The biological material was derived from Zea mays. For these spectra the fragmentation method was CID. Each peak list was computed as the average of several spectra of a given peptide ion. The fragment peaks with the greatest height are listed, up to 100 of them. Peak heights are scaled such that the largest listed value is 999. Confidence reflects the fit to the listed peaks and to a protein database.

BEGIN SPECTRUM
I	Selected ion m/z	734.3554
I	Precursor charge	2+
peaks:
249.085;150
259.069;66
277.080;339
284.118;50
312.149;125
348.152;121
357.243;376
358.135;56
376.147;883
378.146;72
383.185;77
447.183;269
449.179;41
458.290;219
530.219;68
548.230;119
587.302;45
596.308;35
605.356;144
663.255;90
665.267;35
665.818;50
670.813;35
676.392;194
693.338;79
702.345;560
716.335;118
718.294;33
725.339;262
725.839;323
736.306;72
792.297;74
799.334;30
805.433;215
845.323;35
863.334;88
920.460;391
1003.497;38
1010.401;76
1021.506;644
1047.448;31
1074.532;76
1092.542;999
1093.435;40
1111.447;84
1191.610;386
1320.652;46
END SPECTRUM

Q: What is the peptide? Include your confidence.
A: M[+15.9949]EVATDEAFTPIK (high)

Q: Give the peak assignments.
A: a2 at 249.085, b2-H2O at 259.069, b2 at 277.080, b3-CH4SO at 312.149, a3 at 348.152, y3 at 357.243, b3-H2O at 358.135, b3 at 376.147, b4-CH4SO at 383.185, b4 at 447.183, y4 at 458.290, b5-H2O at 530.219, b5 at 548.230, y11-H2O^2+ at 587.302, y11^2+ at 596.308, y5 at 605.356, b6 at 663.255, y6 at 676.392, parent-CH4SO^2+ at 702.345, parent-H2O^2+ at 725.339, parent-NH3^2+ at 725.839, b7 at 792.297, b8-CH4SO at 799.334, y7 at 805.433, b8-H2O at 845.323, b8 at 863.334, y8 at 920.460, y9-H2O at 1003.497, b9 at 1010.401, y9 at 1021.506, b10-CH4SO at 1047.448, y10-H2O at 1074.532, y10 at 1092.542, b10-H2O at 1093.435, b10 at 1111.447, y11 at 1191.610, y12 at 1320.652

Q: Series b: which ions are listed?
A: b2, b3, b4, b5, b6, b7, b8, b9 and b10.

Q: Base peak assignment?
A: m/z 1092.542, ion y10, the last 10 residues (ATDEAFTPIK), charge 1+.